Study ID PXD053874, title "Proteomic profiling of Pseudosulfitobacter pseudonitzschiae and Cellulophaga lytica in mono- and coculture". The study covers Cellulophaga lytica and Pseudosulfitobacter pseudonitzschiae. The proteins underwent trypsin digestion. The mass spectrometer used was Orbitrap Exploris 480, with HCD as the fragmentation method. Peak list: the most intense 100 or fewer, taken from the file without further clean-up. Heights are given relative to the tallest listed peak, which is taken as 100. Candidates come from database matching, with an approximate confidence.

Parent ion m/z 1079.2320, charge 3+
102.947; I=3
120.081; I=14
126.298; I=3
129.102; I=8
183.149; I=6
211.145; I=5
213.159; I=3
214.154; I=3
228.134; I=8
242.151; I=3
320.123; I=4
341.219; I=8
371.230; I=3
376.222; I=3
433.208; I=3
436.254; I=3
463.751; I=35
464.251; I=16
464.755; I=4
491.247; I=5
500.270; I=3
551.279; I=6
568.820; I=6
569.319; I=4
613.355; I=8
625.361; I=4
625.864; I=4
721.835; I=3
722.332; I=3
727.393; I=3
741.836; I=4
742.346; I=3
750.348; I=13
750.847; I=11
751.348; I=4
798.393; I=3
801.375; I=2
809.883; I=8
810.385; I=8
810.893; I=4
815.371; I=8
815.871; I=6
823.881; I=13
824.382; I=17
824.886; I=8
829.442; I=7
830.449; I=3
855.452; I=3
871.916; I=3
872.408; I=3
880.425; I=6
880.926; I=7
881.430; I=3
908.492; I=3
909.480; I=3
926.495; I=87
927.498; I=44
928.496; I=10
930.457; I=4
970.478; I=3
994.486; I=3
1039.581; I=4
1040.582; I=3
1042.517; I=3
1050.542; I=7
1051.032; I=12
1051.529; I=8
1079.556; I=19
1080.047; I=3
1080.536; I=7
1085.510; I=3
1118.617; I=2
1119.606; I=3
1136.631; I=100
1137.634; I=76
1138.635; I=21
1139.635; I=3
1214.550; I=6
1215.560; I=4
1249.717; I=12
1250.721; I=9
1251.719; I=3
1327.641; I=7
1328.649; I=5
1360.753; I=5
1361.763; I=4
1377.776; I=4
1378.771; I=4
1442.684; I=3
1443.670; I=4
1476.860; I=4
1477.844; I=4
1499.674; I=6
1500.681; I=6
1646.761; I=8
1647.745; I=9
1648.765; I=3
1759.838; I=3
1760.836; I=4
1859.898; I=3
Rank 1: KIEELNQDDEIDGFIVQLPLPPQIDTQK - 99%
Modifications: none | Precursor mass error: +2.5 ppm | Bonds covered: 21 of 27 | Protein: Bifunctional protein FolD (folD, F0RF32) | Residues: 80-107 | Neutral mass: 3234.674 Da | Order not fixed by the main ion series: K1-E3, P22-I24, T26-K28
Fragment ions:
  120.081 Imm-F
  129.102 y1-H2O
  183.149 int LP-CO
  211.145 int LP
  213.159 int IV
  214.154 int QL-CO
  228.134 int LN
  242.151 int QL
  320.123 int DGF
  341.219 int IVQ
  371.230 b3
  376.222 y3
  433.208 int IDGF
  436.254 int LPPQ
  463.751 y8²⁺
  464.251 y8²⁺ 13C
  464.755 y8²⁺ 13C2
  491.247 y4
  500.270 b4
  551.279 int PPQID
  568.820 y10²⁺
  569.319 y10²⁺ 13C
  613.355 b5
  625.361 y11²⁺
  625.864 y11²⁺ 13C
  721.835 b12²⁺
  722.332 b12²⁺ 13C
  727.393 b6
  741.836 b13-NH3²⁺
  750.348 b13²⁺
  750.847 b13²⁺ 13C
  751.348 b13²⁺ 13C2
  815.371 b14-NH3²⁺
  815.871 b14-NH3²⁺ 13C
  823.881 b14²⁺
  824.382 b14²⁺ 13C
  824.886 b14²⁺ 13C2
  829.442 y7
  830.449 y7 13C
  855.452 b7
  871.916 b15-NH3²⁺
  880.425 b15²⁺
  880.926 b15²⁺ 13C
  881.430 b15²⁺ 13C2
  908.492 y8-H2O
  909.480 y8-NH3
  926.495 y8
  927.498 y8 13C
  928.496 y8 13C2
  970.478 b8
  1039.581 y9
  1040.582 y9 13C
  1050.542 b18²⁺
  1085.510 b9
  1118.617 y10-H2O
  1119.606 y10-NH3
  1136.631 y10
  1137.634 y10 13C
  1138.635 y10 13C2
  1139.635 y10 13C3
  1214.550 b10
  1215.560 b10 13C
  1249.717 y11
  1250.721 y11 13C
  1251.719 y11 13C2
  1327.641 b11
  1328.649 b11 13C
  1360.753 y12-NH3
  1361.763 y12-NH3 13C
  1377.776 y12
  1378.771 y12 13C
  1442.684 b12
  1476.860 y13
  1499.674 b13
  1500.681 b13 13C
  1646.761 b14
  1759.838 b15
  1760.836 b15 13C